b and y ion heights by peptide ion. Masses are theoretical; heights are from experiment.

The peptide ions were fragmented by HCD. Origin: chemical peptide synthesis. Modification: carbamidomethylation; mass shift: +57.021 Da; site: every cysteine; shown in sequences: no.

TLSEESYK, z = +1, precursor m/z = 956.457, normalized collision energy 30
  742.325 / 89 [y6]
  655.293 / 30 [y5]
  647.288 / 16 [b6]
  560.256 / 15 [b5]
  526.251 / 51 [y4]
  431.214 / 18 [b4]
  397.208 / 100 [y3]
  310.176 / 34 [y2]
  302.171 / 10 [b3]
  215.139 / 27 [b2]
  147.113 / 18 [y1]

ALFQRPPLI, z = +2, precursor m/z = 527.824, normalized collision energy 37
  983.604 / 2 [y8]
  923.546 / 4 [b8]
  870.520 / 100 [y7]
  723.451 / 54 [y6]
  713.409 / 1 [b6]
  616.357 / 9 [b5]
  595.393 / 28 [y5]
  439.292 / 37 [y4]
  405.735 / 1 [b7++]
  357.208 / 7 [b6++]
  342.239 / 6 [y3]
  332.197 / 2 [b3]
  308.682 / 1 [b5++]
  245.186 / 2 [y2]
  185.128 / 24 [b2]
  132.102 / 10 [y1]

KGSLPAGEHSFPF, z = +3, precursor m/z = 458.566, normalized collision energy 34
  964.485 / 3 [b10]
  877.453 / 3 [b9]
  740.394 / 47 [b8]
  611.351 / 3 [b7]
  556.280 / 12 [b11++]
  554.330 / 3 [b6]
  482.746 / 100 [b10++]
  439.230 / 90 [b9++]
  386.240 / 55 [b4]
  273.156 / 3 [b3]
  263.139 / 62 [y2]
  242.150 / 5 [b5++]
  186.124 / 5 [b2]
  166.086 / 5 [y1]

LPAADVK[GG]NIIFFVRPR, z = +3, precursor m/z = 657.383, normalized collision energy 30
  1149.663 / 2 [b10]
  1036.579 / 21 [b9]
  929.028 / 50 [y15++]
  923.495 / 10 [b8]
  880.502 / 100 [y14++]
  844.983 / 65 [y13++]
  821.478 / 6 [y6]
  809.452 / 44 [b7]
  751.951 / 31 [y11++]
  702.417 / 19 [y10++]
  674.410 / 2 [y5]
  581.348 / 10 [y9++]
  575.335 / 10 [b10++]
  567.314 / 8 [b6]
  518.793 / 25 [b9++]
  468.245 / 6 [b5]
  462.251 / 8 [b8++]
  411.243 / 4 [y6++]
  353.218 / 4 [b4]
  282.181 / 10 [b3]
  272.172 / 4 [y2]
  211.144 / 19 [b2]
  175.119 / 2 [y1]

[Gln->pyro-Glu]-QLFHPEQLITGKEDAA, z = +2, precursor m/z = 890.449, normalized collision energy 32
  1375.737 / 5 [b12]
  1271.648 / 43 [y12]
  1247.642 / 18 [b11]
  1190.620 / 18 [b10]
  1089.573 / 70 [b9]
  1045.552 / 4 [y10]
  976.489 / 64 [b8]
  917.494 / 6 [y9]
  863.405 / 48 [b7]
  845.925 / 13 [b15++]
  810.407 / 48 [b14++]
  804.410 / 9 [y8]
  752.893 / 33 [b13++]
  735.346 / 22 [b6]
  704.857 / 12 [y13++]
  691.326 / 40 [y7]
  636.328 / 6 [y12++]
  606.303 / 4 [b5]
  590.278 / 28 [y6]
  533.257 / 12 [y5]
  509.251 / 100 [b4]
  372.192 / 4 [b3]
  161.092 / 3 [y2]

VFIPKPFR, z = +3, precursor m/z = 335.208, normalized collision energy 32
  644.388 / 73 [y5]
  547.335 / 18 [y4]
  419.240 / 100 [y3]
  322.698 / 14 [y5++]
  322.187 / 5 [y2]
  274.171 / 2 [y4++]
  247.144 / 5 [b2]
  210.124 / 2 [y3++]
  175.119 / 23 [y1]

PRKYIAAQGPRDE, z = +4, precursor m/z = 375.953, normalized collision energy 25
  729.441 / 7 [b6]
  658.404 / 9 [b5]
  573.263 / 76 [y5]
  545.319 / 4 [b4]
  516.241 / 82 [y4]
  493.283 / 7 [b9++]
  464.772 / 18 [b8++]
  451.918 / 11 [b12+++]
  419.188 / 27 [y3]
  413.575 / 4 [b11+++]
  400.742 / 100 [b7++]
  365.224 / 55 [b6++]
  329.705 / 9 [b5++]
  310.184 / 4 [b8+++]
  287.135 / 11 [y5++]
  267.497 / 5 [b7+++]
  263.087 / 5 [y2]
  258.624 / 29 [y4++]
  254.161 / 7 [b2]
  148.060 / 15 [y1]

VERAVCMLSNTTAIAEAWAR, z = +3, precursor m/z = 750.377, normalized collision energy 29
  1433.688 / 3 [b13]
  1290.644 / 13 [y12]
  1203.612 / 4 [y11]
  1160.555 / 14 [b10]
  1089.569 / 14 [y10]
  1046.512 / 22 [b9]
  988.521 / 43 [y9]
  959.480 / 37 [b8]
  887.473 / 66 [y8]
  846.396 / 31 [b7]
  816.436 / 71 [y7]
  715.356 / 19 [b6]
  703.352 / 100 [y6]
  632.315 / 49 [y5]
  631.305 / 16 [b11++]
  580.781 / 4 [b10++]
  555.325 / 12 [b5]
  523.760 / 3 [b9++]
  503.272 / 22 [y4]
  480.244 / 6 [b8++]
  432.235 / 13 [y3]
  358.181 / 4 [b6++]
  246.156 / 9 [y2]
  175.119 / 5 [y1]